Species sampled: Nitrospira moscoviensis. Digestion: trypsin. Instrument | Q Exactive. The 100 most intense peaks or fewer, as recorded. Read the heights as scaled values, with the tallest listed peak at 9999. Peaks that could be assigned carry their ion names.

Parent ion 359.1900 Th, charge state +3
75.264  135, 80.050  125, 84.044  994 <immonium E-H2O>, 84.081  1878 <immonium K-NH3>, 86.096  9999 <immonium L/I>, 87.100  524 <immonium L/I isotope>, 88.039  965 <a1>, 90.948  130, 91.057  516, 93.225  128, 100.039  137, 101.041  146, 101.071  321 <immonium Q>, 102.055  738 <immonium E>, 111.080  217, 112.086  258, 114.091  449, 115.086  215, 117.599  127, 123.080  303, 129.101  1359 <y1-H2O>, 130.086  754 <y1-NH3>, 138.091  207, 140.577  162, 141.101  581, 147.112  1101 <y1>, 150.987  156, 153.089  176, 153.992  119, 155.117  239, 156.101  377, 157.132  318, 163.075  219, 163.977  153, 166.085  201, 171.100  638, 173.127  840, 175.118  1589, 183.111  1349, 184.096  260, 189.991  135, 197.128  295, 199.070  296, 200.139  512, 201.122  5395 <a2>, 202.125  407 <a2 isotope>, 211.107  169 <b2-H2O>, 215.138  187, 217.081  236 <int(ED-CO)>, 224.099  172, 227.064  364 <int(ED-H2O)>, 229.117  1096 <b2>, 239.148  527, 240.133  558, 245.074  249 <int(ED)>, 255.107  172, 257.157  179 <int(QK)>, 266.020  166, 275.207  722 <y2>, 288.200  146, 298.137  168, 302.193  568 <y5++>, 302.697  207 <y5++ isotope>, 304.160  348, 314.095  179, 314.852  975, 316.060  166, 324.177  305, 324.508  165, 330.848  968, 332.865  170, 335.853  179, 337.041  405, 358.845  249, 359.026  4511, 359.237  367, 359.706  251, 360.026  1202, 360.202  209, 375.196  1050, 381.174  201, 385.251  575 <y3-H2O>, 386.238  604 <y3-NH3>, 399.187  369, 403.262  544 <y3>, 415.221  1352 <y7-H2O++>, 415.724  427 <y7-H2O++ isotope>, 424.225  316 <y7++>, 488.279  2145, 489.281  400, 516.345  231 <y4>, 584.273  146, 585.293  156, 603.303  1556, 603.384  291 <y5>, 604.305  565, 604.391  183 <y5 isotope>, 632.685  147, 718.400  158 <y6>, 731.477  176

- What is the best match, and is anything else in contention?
  DLEDSIQKK - 0.99

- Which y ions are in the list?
  y1, y2, y3, y4, y5, y6 and y7.